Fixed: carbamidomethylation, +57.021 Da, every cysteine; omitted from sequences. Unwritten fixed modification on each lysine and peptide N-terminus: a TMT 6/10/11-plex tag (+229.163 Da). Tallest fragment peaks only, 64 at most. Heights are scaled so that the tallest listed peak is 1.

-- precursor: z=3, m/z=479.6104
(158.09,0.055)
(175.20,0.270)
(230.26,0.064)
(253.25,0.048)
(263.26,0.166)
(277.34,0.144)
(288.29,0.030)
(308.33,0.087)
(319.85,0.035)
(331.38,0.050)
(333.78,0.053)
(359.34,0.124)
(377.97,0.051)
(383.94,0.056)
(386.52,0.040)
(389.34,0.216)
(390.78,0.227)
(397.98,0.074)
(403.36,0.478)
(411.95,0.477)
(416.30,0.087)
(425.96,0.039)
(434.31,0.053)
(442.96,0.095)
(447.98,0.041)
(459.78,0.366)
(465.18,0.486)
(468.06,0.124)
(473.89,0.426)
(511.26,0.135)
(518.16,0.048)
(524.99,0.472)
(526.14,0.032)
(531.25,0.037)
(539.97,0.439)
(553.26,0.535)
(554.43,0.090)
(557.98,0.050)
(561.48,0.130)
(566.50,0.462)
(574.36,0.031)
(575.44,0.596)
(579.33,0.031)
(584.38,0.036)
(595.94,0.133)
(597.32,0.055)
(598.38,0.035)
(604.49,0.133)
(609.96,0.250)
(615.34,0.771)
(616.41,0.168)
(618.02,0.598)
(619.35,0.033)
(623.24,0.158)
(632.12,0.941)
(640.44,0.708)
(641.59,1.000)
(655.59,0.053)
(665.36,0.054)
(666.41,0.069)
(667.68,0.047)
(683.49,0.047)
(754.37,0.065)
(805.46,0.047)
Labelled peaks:
mz,ion
175.20,y1+
288.29,y2+
389.34,y3+
615.34,y5+
308.33,y5++
386.52,y6++
442.96,y7++
511.26,y8++
539.97,y9++
359.34,b1+
416.30,b2+
553.26,b3+
277.34,b3++
666.41,b4+
411.95,b5++
524.99,b7++
575.44,b8++
632.12,b9++
158.09,y1-NH3+
566.50,b8-H2O++
473.89,precursor-H2O+++
554.43,b3+ 13C
616.41,y5+ 13C
Call: EGHLRPETIR
Reliability: confident
Elemental formula: C59[13C]4H106N19[15N]O18 | Precursor mass error: -0.3 ppm | Intensity explained: 52% | Bonds covered: 8 of 9 | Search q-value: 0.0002 | From protein: RNA helicase (PAPYR_2619, A0ABQ8UPS0) | Precursor neutral mass: 1435.809 Da | Residues the ladder does not order: P6-E7

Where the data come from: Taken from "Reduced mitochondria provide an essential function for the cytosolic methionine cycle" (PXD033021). Sample origin: Paratrimastix pyriformis. Peptides were produced with trypsin as the protease. Instrument: Orbitrap Fusion, CID. Low-resolution MS/MS; allow 0.5 m/z on fragment masses.